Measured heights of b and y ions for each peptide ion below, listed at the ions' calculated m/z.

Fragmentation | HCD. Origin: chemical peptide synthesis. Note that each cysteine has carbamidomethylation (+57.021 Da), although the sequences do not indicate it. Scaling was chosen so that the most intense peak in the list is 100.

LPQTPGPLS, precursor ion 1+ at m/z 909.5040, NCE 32
> 211.144  8.4% = b2
> 219.134  0.9% = y2
> 316.187  19.2% = y3
> 339.203  4.5% = b3
> 373.208  10.3% = y4
> 440.250  15.2% = b4
> 470.261  100.0% = y5
> 537.303  1.2% = b5
> 571.309  16.9% = y6
> 594.325  3.9% = b6
> 691.377  1.5% = b7
> 699.367  0.8% = y7
> 796.420  6.6% = y8
> 804.461  3.0% = b8

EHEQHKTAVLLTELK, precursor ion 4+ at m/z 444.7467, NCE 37
> 147.113  56.1% = y1
> 245.647  1.9% = y4²⁺
> 260.197  90.8% = y2
> 267.109  45.2% = b2
> 389.239  16.2% = y3
> 396.151  13.7% = b3
> 445.709  2.7% = b7²⁺
> 481.228  11.5% = b8²⁺
> 490.287  100.0% = y4
> 506.263  7.6% = b13³⁺
> 524.210  6.2% = b4
> 530.762  10.5% = b9²⁺
> 587.304  2.2% = b10²⁺
> 603.371  51.2% = y5
> 661.269  10.8% = b5
> 716.455  7.6% = y6
> 789.364  2.5% = b6

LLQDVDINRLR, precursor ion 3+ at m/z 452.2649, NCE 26
> 175.119  1.3% = y1
> 227.175  7.9% = b2
> 279.677  0.3% = y4²⁺
> 288.203  0.5% = y2
> 336.219  5.5% = y5²⁺
> 355.234  0.7% = b3
> 393.733  2.4% = y6²⁺
> 443.267  10.7% = y7²⁺
> 470.261  0.3% = b4
> 500.780  19.2% = y8²⁺
> 558.347  0.1% = y4
> 564.810  100.0% = y9²⁺
> 569.329  0.1% = b5
> 621.352  30.5% = y10²⁺
> 671.431  0.6% = y5
> 684.356  0.1% = b6
> 786.458  0.2% = y6
> 1000.553  0.1% = y8
> 1067.584  0.1% = b9

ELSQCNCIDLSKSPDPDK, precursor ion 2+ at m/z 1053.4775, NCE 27
> 147.113  2.6% = y1
> 359.193  100.0% = y3
> 571.272  26.2% = y5
> 658.304  32.9% = y6
> 786.399  11.5% = y7
> 824.869  5.0% = y14²⁺
> 873.431  16.8% = y8
> 888.898  4.1% = y15²⁺
> 932.414  24.5% = y16²⁺
> 980.425  3.9% = b17²⁺
> 986.515  19.1% = y9
> 988.956  4.8% = y17²⁺
> 1005.413  5.4% = b8
> 1101.542  10.8% = y10
> 1120.440  16.5% = b9
> 1214.626  4.4% = y11
> 1233.524  3.6% = b10
> 1374.657  3.6% = y12
> 1535.683  4.3% = b13
> 1747.763  6.5% = b15

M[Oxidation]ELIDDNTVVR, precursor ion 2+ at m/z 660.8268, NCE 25
> 175.119  9.8% = y1
> 274.187  8.7% = y2
> 277.085  62.2% = b2
> 373.256  4.3% = y3
> 390.169  100.0% = b3
> 466.246  1.5% = y8²⁺
> 474.303  3.9% = y4
> 503.253  16.9% = b4
> 522.788  2.3% = y9²⁺
> 587.309  0.3% = y10²⁺
> 588.346  9.8% = y5
> 618.280  4.0% = b5
> 703.373  17.2% = y6
> 733.307  1.5% = b6
> 818.400  78.4% = y7
> 847.350  0.5% = b7
> 931.484  69.0% = y8
> 948.398  0.7% = b8
> 1044.568  35.8% = y9
> 1047.466  0.8% = b9
> 1146.535  0.8% = b10
> 1173.611  3.8% = y10

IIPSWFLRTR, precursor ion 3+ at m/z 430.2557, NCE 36
> 175.119  18.8% = y1
> 227.175  11.3% = b2
> 276.167  7.9% = y2
> 346.714  5.9% = y5²⁺
> 432.268  2.7% = y3
> 439.753  22.8% = y6²⁺
> 483.269  64.6% = y7²⁺
> 531.796  100.0% = y8²⁺
> 545.352  5.5% = y4
> 588.338  3.4% = y9²⁺
> 692.420  8.5% = y5
> 878.500  4.7% = y6
> 965.532  8.0% = y7